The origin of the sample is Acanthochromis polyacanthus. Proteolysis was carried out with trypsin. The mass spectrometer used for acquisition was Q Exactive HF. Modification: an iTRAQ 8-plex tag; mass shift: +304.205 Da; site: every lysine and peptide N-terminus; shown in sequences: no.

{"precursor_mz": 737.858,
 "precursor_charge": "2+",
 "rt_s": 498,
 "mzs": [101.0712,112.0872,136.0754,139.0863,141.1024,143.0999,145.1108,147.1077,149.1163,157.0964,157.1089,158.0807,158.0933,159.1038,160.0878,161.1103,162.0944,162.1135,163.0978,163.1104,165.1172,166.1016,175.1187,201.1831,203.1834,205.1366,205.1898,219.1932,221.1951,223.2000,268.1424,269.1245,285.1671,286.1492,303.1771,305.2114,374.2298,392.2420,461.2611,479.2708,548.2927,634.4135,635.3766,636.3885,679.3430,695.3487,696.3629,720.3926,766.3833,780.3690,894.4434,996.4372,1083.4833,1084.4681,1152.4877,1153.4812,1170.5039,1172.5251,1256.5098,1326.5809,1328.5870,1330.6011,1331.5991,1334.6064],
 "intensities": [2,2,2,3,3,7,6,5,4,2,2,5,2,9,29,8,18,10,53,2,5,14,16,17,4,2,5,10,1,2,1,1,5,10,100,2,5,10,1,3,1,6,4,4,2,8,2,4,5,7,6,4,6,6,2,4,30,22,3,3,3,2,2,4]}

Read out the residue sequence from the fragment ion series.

At charge 2+, a precursor m/z of 737.858 gives a neutral mass of 1473.701 Da.

Beginning at water plus a proton (19.018), read the y ions from the C-terminus:
y1 175.1187: +156.1009 = R
y2 303.1771: +128.0584 = Q
y? 780.3690: +477.1919 = a gap (residues unknown)
y? 996.4372: +216.0682 = a gap, perhaps D + T, or E + S
y? 1083.4833: +87.0461 = S
From the last y ion to the whole peptide (MH+): 391.23 = S with the terminal +304.21

Series: b; read from: N-terminus; start: a proton (1.007):
b1 392.2420: +391.2347 = S with the terminal +304.21
b2 479.2708: +87.0288 = S
b4 695.3487: +216.0779 = a gap, perhaps C + L/I, or D + T, or E + S
b5 766.3833: +71.0346 = A
b6 894.4434: +128.0601 = Q
b8 1172.5251: +278.0817 = a gap, perhaps D + Y, or M + M(+15.99)
The last b ion falls 284.17 short of MH+ minus water, which corresponds to a gap, perhaps Q + R

So far the sequence reads SS[gap 216.0779]AQ[gap 278.0817]QR, with masses in place of the unread parts.

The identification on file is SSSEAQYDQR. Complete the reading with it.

SE accounts for the 216.0779 gap (calc. 216.075).
YD accounts for the 278.0817 gap (calc. 278.090).
The peptide's calculated mass is 1473.700 Da.

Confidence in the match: 99%
Annotated peaks: Imm-Q = 101.0712, Imm-R-NH3 = 112.0872, Imm-Y = 136.0754, y1-H2O = 157.1089, y1-NH3 = 158.0933, y1 = 175.1187, y2-H2O = 285.1671, y2-NH3 = 286.1492, y2 = 303.1771, intact tag = 305.2114, b1 = 392.2420, b2-H2O = 461.2611, b2 = 479.2708, b3-H2O = 548.2927, b4 = 695.3487, b5 = 766.3833, y6 = 780.3690, b6 = 894.4434, y8 = 996.4372, y9 = 1083.4833, b8 = 1172.5251